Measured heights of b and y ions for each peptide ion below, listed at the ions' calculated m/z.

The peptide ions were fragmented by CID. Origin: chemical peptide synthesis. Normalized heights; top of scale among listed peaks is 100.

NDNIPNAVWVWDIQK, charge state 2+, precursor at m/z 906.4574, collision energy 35
1665.802 / 2% [b14]; 1582.838 / 1% [y13]; 1537.743 / 2% [b13]; 1468.795 / 2% [y12]
1424.659 / 2% [b12]; 1355.711 / 100% [y11]; 1309.632 / 5% [b11]; 1258.658 / 2% [y10]
1144.615 / 2% [y9]; 1123.553 / 6% [b10]; 1073.578 / 7% [y8]; 1024.485 / 4% [b9]
974.509 / 31% [y7]; 849.436 / 2% [y14^2]; 838.405 / 12% [b8]; 791.922 / 2% [y13^2]
788.430 / 10% [y6]; 739.337 / 2% [b7]; 734.901 / 4% [y12^2]; 689.362 / 12% [y5]
678.359 / 6% [y11^2]; 668.300 / 1% [b6]; 554.257 / 1% [b5]; 537.293 / 1% [y8^2]
503.282 / 5% [y4]; 457.204 / 19% [b4]; 388.255 / 2% [y3]; 344.120 / 8% [b3]
275.171 / 1% [y2]

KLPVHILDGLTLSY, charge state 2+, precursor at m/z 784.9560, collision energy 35
1440.810 / 2% [y13]; 1387.831 / 1% [b13]; 1327.726 / 20% [y12]; 1300.799 / 13% [b12]
1230.673 / 1% [y11]; 1187.715 / 18% [b11]; 1131.604 / 16% [y10]; 1086.667 / 40% [b10]
994.546 / 6% [y9]; 973.583 / 4% [b9]; 916.561 / 29% [b8]; 881.461 / 15% [y8]
801.535 / 14% [b7]; 768.377 / 6% [y7]; 720.909 / 3% [y13^2]; 694.419 / 90% [b13^2]
688.450 / 23% [b6]; 664.366 / 8% [y12^2]; 653.350 / 7% [y6]; 650.903 / 100% [b12^2]
615.840 / 4% [y11^2]; 596.329 / 3% [y5]; 594.361 / 22% [b11^2]; 575.366 / 9% [b5]
566.306 / 1% [y10^2]; 543.837 / 5% [b10^2]; 487.295 / 2% [b9^2]; 483.245 / 7% [y4]
438.307 / 7% [b4]; 401.271 / 1% [b7^2]; 382.197 / 4% [y3]; 339.239 / 1% [b3]
269.113 / 10% [y2]; 242.186 / 3% [b2]

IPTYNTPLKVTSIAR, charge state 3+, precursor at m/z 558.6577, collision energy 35
1127.646 / 1% [b10]; 1085.668 / 1% [y10]; 1028.578 / 1% [b9]; 984.620 / 1% [y9]
900.483 / 5% [b8]; 887.567 / 1% [y8]; 787.398 / 1% [b7]; 780.941 / 92% [y14^2]
774.483 / 1% [y7]; 750.427 / 1% [b14^2]; 732.414 / 100% [y13^2]; 690.346 / 2% [b6]
681.891 / 18% [y12^2]; 658.366 / 1% [b12^2]; 646.388 / 8% [y6]; 614.850 / 1% [b11^2]
600.359 / 10% [y11^2]; 589.298 / 1% [b5]; 564.327 / 1% [b10^2]; 547.320 / 14% [y5]
543.338 / 5% [y10^2]; 514.792 / 13% [b9^2]; 492.814 / 3% [y9^2]; 475.255 / 1% [b4]
446.272 / 6% [y4]; 444.287 / 1% [y8^2]; 387.745 / 1% [y7^2]; 359.240 / 2% [y3]
323.698 / 1% [y6^2]; 312.192 / 1% [b3]; 274.164 / 1% [y5^2]; 246.156 / 1% [y2]
223.640 / 1% [y4^2]; 211.144 / 7% [b2]; 180.124 / 1% [y3^2]; 175.119 / 1% [y1]

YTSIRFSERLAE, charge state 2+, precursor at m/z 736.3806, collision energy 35
1324.701 / 1% [b11]; 1308.691 / 2% [y11]; 1253.664 / 1% [b10]; 1207.643 / 1% [y10]
1140.580 / 1% [b9]; 1120.611 / 1% [y9]; 1007.527 / 2% [y8]; 984.479 / 53% [b8]
855.436 / 8% [b7]; 851.426 / 68% [y7]; 768.404 / 5% [b6]; 704.357 / 37% [y6]
662.854 / 91% [b11^2]; 654.849 / 12% [y11^2]; 627.336 / 24% [b10^2]; 621.336 / 23% [b5]
617.325 / 12% [y5]; 604.325 / 32% [y10^2]; 570.793 / 100% [b9^2]; 560.809 / 16% [y9^2]
504.267 / 7% [y8^2]; 488.283 / 50% [y4]; 465.234 / 3% [b4]; 428.222 / 1% [b7^2]
426.217 / 2% [y7^2]; 352.150 / 1% [b3]; 332.182 / 2% [y3]; 265.118 / 6% [b2]
219.098 / 3% [y2]

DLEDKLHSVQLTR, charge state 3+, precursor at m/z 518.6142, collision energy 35
1165.585 / 1% [b10]; 953.553 / 1% [y8]; 938.458 / 1% [b8]; 851.426 / 5% [b7]
840.469 / 4% [y7]; 719.904 / 2% [y12^2]; 714.367 / 4% [b6]; 703.410 / 22% [y6]
690.362 / 1% [b12^2]; 663.362 / 100% [y11^2]; 639.838 / 3% [b11^2]; 616.378 / 11% [y5]
601.283 / 1% [b5]; 598.841 / 33% [y10^2]; 583.296 / 3% [b10^2]; 541.327 / 17% [y9^2]
517.309 / 1% [y4]; 477.280 / 4% [y8^2]; 473.188 / 5% [b4]; 469.733 / 9% [b8^2]
426.217 / 12% [b7^2]; 420.738 / 7% [y7^2]; 389.251 / 10% [y3]; 358.161 / 4% [b3]
352.208 / 3% [y6^2]; 308.692 / 1% [y5^2]; 301.145 / 1% [b5^2]; 276.167 / 4% [y2]
259.158 / 1% [y4^2]; 229.118 / 15% [b2]; 195.129 / 1% [y3^2]; 175.119 / 5% [y1]

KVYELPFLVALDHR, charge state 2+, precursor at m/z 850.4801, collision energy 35
1571.858 / 1% [y13]; 1525.841 / 4% [b13]; 1472.790 / 7% [y12]; 1388.782 / 29% [b12]
1309.726 / 5% [y11]; 1273.755 / 5% [b11]; 1180.684 / 16% [y10]; 1160.671 / 5% [b10]
1089.634 / 11% [b9]; 1067.600 / 100% [y9]; 990.566 / 5% [b8]; 970.547 / 4% [y8]
877.482 / 3% [b7]; 823.478 / 10% [y7]; 786.433 / 15% [y13^2]; 763.424 / 3% [b13^2]
736.898 / 19% [y12^2]; 730.413 / 3% [b6]; 710.394 / 9% [y6]; 655.367 / 1% [y11^2]
637.381 / 1% [b11^2]; 633.361 / 26% [b5]; 611.326 / 12% [y5]; 590.846 / 4% [y10^2]
545.321 / 1% [b9^2]; 540.289 / 4% [y4]; 534.303 / 5% [y9^2]; 520.277 / 3% [b4]
439.245 / 1% [b7^2]; 427.205 / 3% [y3]; 412.243 / 1% [y7^2]; 391.234 / 2% [b3]
312.178 / 24% [y2]

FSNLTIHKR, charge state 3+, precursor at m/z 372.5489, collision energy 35
767.489 / 1% [y6]; 676.366 / 1% [b6]; 654.405 / 3% [y5]; 563.282 / 1% [b5]
553.357 / 2% [y4]; 484.785 / 100% [y8^2]; 471.264 / 1% [b8^2]; 462.235 / 1% [b4]
441.269 / 80% [y7^2]; 440.273 / 4% [y3]; 407.216 / 1% [b7^2]; 384.248 / 7% [y6^2]
349.151 / 1% [b3]; 327.706 / 5% [y5^2]; 303.214 / 1% [y2]; 277.182 / 1% [y4^2]
235.108 / 13% [b2]; 220.640 / 2% [y3^2]; 175.119 / 2% [y1]; 152.111 / 1% [y2^2]

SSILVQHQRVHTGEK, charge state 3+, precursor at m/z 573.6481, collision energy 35
1285.712 / 1% [b11]; 1148.653 / 1% [b10]; 1091.570 / 1% [y9]; 1049.585 / 1% [b9]
954.512 / 1% [y8]; 893.484 / 1% [b8]; 826.453 / 1% [y7]; 816.452 / 4% [y14^2]
786.916 / 24% [b14^2]; 772.936 / 38% [y13^2]; 765.425 / 3% [b7]; 722.394 / 4% [b13^2]
716.394 / 100% [y12^2]; 670.352 / 2% [y6]; 659.852 / 73% [y11^2]; 643.360 / 4% [b11^2]
628.366 / 2% [b6]; 610.318 / 27% [y10^2]; 574.830 / 1% [b10^2]; 546.289 / 23% [y9^2]
525.296 / 5% [b9^2]; 500.308 / 6% [b5]; 477.759 / 20% [y8^2]; 434.225 / 4% [y4]
401.239 / 6% [b4]; 383.216 / 3% [b7^2]; 335.680 / 1% [y6^2]; 333.177 / 2% [y3]
288.155 / 6% [b3]; 276.155 / 1% [y2]; 175.071 / 2% [b2]; 167.092 / 1% [y3^2]

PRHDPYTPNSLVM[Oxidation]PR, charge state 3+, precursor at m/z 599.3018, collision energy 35
1290.651 / 1% [y11]; 1165.538 / 1% [b10]; 1078.506 / 1% [b9]; 1030.535 / 3% [y9]
964.464 / 1% [b8]; 929.487 / 30% [y8]; 867.411 / 37% [b7]; 832.435 / 7% [y7]
811.393 / 2% [b14^2]; 771.872 / 3% [y13^2]; 766.363 / 13% [b6]; 762.867 / 9% [b13^2]
718.392 / 13% [y6]; 703.343 / 2% [y12^2]; 689.349 / 7% [b12^2]; 645.829 / 21% [y11^2]
639.815 / 18% [b11^2]; 631.360 / 13% [y5]; 603.300 / 2% [b5]; 597.303 / 1% [y10^2]
583.273 / 8% [b10^2]; 539.757 / 14% [b9^2]; 518.276 / 23% [y4]; 515.771 / 17% [y9^2]
506.247 / 31% [b4]; 482.735 / 3% [b8^2]; 465.247 / 100% [y8^2]; 434.209 / 42% [b7^2]
419.207 / 8% [y3]; 391.220 / 2% [b3]; 383.685 / 7% [b6^2]; 359.699 / 1% [y6^2]
316.183 / 2% [y5^2]; 302.154 / 1% [b5^2]; 272.172 / 4% [y2]; 254.161 / 2% [b2]
253.627 / 2% [b4^2]; 210.107 / 1% [y3^2]; 196.114 / 1% [b3^2]; 175.119 / 1% [y1]

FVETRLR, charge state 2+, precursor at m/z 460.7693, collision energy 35
773.463 / 3% [y6]; 746.420 / 24% [b6]; 674.394 / 30% [y5]; 633.336 / 22% [b5]
545.352 / 15% [y4]; 477.234 / 1% [b4]; 444.304 / 5% [y3]; 387.235 / 19% [y6^2]
376.187 / 3% [b3]; 373.713 / 1% [b6^2]; 337.701 / 15% [y5^2]; 288.203 / 15% [y2]
273.180 / 100% [y4^2]; 247.144 / 21% [b2]; 175.119 / 22% [y1]